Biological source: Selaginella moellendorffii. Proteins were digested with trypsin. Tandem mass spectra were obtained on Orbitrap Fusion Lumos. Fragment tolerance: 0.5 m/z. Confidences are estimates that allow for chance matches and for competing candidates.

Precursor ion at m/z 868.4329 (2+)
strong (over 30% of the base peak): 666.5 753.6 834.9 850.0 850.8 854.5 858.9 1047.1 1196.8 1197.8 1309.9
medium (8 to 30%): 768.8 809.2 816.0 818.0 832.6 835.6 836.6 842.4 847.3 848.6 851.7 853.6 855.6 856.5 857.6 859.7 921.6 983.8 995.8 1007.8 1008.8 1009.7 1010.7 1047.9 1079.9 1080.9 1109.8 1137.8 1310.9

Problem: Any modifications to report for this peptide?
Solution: No, there is none to report.

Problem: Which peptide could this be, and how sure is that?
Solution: AQNIISNELSSFQER
Assignment confidence: 0.99

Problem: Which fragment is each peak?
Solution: y10 at 1196.8, y11 at 1309.9, y6 at 753.6, y5 at 666.5, y10 13C at 1197.8, y11 13C at 1310.9, b8-NH3 at 853.6, y9 at 1109.8, y7-H2O at 848.6, b9 at 983.8, y8 at 995.8

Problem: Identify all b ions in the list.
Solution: b9.

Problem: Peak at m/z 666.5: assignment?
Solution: The identity of the m/z 666.5 peak is y5: the last 5 residues (SFQER), charge 1+.

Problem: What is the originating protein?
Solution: Protein FAM136A (SELMODRAFT_425973, D8SUX5), residues 65 to 79; it is shared, with other genes numbering 1.

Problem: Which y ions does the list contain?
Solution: y5, y6, y8, y9, y10 and y11.